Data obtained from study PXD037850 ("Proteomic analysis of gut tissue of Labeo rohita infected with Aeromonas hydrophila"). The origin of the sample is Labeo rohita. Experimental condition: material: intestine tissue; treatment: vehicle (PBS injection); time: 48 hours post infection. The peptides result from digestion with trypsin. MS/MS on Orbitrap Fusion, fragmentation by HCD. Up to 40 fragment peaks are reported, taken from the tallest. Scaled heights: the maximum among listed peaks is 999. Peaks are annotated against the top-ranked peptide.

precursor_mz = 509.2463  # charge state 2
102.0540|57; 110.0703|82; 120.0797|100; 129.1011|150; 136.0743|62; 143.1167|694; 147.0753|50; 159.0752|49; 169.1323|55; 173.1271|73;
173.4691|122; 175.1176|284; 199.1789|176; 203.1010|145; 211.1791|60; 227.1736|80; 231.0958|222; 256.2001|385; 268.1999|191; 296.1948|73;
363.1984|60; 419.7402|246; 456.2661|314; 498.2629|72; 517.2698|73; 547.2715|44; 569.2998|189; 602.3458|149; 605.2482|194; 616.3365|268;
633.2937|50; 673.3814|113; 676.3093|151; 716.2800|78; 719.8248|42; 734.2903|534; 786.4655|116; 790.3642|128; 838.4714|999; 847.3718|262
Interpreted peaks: {"imm. E": 102.0540, "a1": 143.1167, "y1": 175.1176, "a2": 256.2001, "y5": 605.2482, "y6-H2O": 716.2800, "y6": 734.2903, "y7": 847.3718}
Putative IDs:
1. (+57.02)-LLEGEEDR, fairly high, 85%
Formula: C41H68N12O18; Share of listed intensity explained: 35%; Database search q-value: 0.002; Neutral mass: 1016.478 Da